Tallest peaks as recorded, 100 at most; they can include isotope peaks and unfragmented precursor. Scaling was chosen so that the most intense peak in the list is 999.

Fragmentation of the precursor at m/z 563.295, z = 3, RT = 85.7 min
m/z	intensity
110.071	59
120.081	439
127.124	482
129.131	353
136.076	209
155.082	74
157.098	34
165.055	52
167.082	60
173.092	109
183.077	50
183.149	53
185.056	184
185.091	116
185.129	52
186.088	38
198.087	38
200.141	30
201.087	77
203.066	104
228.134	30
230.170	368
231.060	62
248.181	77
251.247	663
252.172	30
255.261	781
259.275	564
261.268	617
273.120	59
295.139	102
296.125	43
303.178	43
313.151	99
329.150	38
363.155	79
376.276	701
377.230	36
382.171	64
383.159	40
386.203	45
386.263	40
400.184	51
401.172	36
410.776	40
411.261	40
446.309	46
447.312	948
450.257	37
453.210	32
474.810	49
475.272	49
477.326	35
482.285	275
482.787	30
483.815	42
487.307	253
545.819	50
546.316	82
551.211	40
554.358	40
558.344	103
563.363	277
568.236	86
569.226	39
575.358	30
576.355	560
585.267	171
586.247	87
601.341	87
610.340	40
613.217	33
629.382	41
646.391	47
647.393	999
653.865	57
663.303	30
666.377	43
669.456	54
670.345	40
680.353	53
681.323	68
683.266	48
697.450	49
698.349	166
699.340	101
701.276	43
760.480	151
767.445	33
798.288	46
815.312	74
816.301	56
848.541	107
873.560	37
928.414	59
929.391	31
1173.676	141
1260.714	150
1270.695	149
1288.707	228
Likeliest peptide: DDPSQSANLLAEAK[TMT6plex]
Confidence in the match: near certain, 99%
Modifications: a TMT 6/10/11-plex tag on K14
Theoretical neutral mass: 1686.8627 Da
Bonds covered: 8 of 13
Source protein: Immunoglobulin G-binding protein A (spa, P38507)
Species: Staphylococcus aureus
Neutral mass: 1686.863 Da
Order taken from the database: P3-A7
Fragment annotation: 127.12 = tag reporter, 129.13 = tag reporter, 203.07 = a2, 230.17 = intact tag, 231.06 = b2, 273.12 = internal SAN, 295.14 = internal PSQ-18, 313.15 = internal PSQ, 376.28 = y1, 386.20 = internal SANL, 400.18 = internal PSQS, 447.31 = y2, 558.34 = y3-18, 576.36 = y3, 585.27 = internal PSQSAN, 613.22 = b6-17, 629.38 = y4-18, 647.39 = y4, 683.27 = b7-18, 701.28 = b7, 760.48 = y5, 798.29 = b8-17, 815.31 = b8, 873.56 = y6

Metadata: The specimen is from Mus musculus. Recorded for this sample: material: small intestinal organoids. Digest: trypsin. Instrument used: Orbitrap Exploris 480.